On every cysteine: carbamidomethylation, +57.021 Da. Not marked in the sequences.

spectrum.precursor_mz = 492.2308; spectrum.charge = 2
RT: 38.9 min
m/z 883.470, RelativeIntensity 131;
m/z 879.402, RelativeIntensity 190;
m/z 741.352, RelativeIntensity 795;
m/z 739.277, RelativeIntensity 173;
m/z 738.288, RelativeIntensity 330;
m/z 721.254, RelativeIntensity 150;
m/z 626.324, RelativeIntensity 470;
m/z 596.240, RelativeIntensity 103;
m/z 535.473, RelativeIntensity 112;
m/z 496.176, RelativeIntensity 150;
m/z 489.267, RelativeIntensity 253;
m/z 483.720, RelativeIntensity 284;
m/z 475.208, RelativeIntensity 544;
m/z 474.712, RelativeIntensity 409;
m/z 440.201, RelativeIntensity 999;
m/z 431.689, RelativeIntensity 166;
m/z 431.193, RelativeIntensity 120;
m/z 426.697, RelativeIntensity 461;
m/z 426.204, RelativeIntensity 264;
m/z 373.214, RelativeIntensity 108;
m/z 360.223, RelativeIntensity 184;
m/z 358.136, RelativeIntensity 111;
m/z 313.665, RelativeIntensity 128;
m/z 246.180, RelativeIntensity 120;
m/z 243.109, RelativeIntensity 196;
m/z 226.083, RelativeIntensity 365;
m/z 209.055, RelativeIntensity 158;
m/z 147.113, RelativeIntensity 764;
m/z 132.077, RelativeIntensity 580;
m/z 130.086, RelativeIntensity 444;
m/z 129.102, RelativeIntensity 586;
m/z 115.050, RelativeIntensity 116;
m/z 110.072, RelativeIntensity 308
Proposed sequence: NQDHENVK
Chance of being right: 99%
Formula: C39H62N14O16
Precursor error: +0.2 ppm
Explained intensity: 62%
Bond coverage: 6 of 7
Specificity: one end was not made by the enzyme
Order taken from the database: N1-Q2
Assigned peaks:
- 741.352: y6
- 147.113: y1
- 129.102: y1-H2O
- 626.324: y5
- 426.697: y7-NH3++
- 130.086: y1-NH3
- 226.083: b2-NH3
- 738.288: b6
- 110.072: imm. H
- 483.720: p-NH3++
- 426.204: y7-H2O++
- 489.267: y4
- 243.109: b2
- 360.223: y3
- 721.254: b6-NH3
- 496.176: int DHEN
- 313.665: y5++
- 246.180: y2
- 358.136: b3

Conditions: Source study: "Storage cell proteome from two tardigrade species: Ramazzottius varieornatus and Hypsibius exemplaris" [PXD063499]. The study covers Ramazzottius varieornatus and Hypsibius exemplaris. Sample conditions: material: storage cells; treatment: starved 48 h. The digest was prepared with trypsin. Recorded with HCD fragmentation (instrument: Orbitrap Exploris 480).